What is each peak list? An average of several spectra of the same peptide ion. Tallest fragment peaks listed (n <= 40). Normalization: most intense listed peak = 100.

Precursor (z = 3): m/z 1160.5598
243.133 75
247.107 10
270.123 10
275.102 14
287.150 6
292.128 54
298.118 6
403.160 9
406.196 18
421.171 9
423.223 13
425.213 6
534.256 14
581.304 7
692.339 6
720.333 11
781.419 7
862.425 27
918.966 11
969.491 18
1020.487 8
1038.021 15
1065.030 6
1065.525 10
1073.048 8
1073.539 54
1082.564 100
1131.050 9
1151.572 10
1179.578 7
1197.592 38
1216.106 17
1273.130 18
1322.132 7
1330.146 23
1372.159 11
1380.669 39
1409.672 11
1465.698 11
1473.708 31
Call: LEYQWTNNIGDAHTIGTRPDN[Deamidated]GMLSLGVSYR, probability 99%
Mods: deamidation on N21 | Chemical formula: C151H231N43O50S | Intensity explained: 87% | From protein: Outer membrane protein A (ompA, P0A910) | Taxon: Escherichia coli
Ion assignments: 243.13: b2, 292.13: internal YQ, 403.16: internal EYQ-H2O, 406.20: b3, 421.17: internal EYQ, 425.21: y3, 534.26: b4, 581.30: y5, 692.34: a5, 720.33: b5, 781.42: y7, 862.43: y16 2+, 918.97: y17 2+, 969.49: y18 2+, 1038.02: y19 2+, 1065.03: y20-NH3 2+, 1065.53: y20-NH3 2+ isotope, 1073.54: y20 2+, 1082.56: y10, 1131.05: y21 2+, 1179.58: y11-H2O, 1197.59: y11, 1216.11: y23 2+, 1273.13: y24 2+, 1330.15: y25 2+, 1372.16: y26-NH3 2+, 1380.67: y26 2+, 1409.67: y13, 1473.71: y27 2+

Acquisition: Sample species: Escherichia coli. MS/MS fragmentation: HCD.